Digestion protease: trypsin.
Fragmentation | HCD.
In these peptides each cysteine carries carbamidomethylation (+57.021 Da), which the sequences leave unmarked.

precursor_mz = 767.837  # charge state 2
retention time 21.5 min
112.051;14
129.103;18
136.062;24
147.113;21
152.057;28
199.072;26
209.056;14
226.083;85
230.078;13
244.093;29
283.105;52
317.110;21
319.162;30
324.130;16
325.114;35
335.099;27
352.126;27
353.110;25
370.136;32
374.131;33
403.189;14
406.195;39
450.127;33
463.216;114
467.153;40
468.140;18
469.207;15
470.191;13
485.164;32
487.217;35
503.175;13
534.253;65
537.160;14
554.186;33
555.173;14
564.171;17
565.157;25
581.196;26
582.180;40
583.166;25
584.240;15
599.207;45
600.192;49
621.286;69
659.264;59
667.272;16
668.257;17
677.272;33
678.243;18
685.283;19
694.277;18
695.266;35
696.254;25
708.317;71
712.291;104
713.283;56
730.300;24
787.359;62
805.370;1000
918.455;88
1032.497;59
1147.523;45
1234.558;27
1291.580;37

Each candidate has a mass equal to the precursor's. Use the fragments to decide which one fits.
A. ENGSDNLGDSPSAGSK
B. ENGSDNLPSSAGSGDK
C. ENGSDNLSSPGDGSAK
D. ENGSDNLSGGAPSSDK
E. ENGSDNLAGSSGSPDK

Option: B; peptide: ENGSDNLPSSAGSGDK.

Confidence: confident, 99%
Peak annotations:
805.370 → y9
463.216 → y5
712.291 → b7-H2O
918.455 → y10
226.083 → b2-H2O
708.317 → y8
621.286 → y7
534.253 → y6
787.359 → y9-H2O
1032.497 → y11
713.283 → b7-NH3
283.105 → b3-H2O
600.192 → b6-NH3
599.207 → b6-H2O
1147.523 → y12
406.195 → y4
1291.580 → y14
487.217 → internal PSSAGS
374.131 → internal NGSD
370.136 → b4-H2O
485.164 → b5-H2O
319.162 → y3
244.093 → b2
1234.558 → y13
730.300 → b7
147.113 → y1
317.110 → internal SDN
129.103 → y1-H2O
403.189 → y9^2
503.175 → b5
230.078 → internal DN